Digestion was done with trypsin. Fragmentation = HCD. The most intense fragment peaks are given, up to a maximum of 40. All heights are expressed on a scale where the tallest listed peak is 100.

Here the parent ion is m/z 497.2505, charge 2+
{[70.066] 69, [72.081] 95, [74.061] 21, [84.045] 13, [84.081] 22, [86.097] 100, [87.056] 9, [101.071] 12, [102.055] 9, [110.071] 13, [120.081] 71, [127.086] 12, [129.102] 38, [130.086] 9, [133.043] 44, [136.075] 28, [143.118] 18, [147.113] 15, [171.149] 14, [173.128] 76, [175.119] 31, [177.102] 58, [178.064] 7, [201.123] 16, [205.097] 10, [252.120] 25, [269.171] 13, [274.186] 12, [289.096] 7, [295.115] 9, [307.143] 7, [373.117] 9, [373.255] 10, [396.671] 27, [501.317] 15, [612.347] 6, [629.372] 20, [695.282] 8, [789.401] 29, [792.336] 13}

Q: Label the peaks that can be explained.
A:
m/z 175.119: y1 +R
m/z 274.186: y2 +V
m/z 373.255: y3 +V
m/z 501.317: y4 +Q
m/z 629.372: y5 +Q
m/z 789.401: y6 +C[Carbamidomethyl]
m/z 205.097: b2 +GF
m/z 612.347: y5-NH3
m/z 177.102: a2
m/z 72.081: imm. V
m/z 84.045: imm. Q-NH3
m/z 101.071: imm. Q
m/z 120.081: imm. F
m/z 133.043: imm. C(cam)

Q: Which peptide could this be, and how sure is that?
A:
  GFC[Carbamidomethyl]QQVVR: 99%

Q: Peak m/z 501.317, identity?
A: The peak at m/z 501.317 comes from y4, that is, the last 4 residues (QVVR), charge 1+.

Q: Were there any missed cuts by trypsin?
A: There are none.

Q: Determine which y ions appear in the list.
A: y1, y2, y3, y4, y5 and y6.

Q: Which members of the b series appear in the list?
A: b2.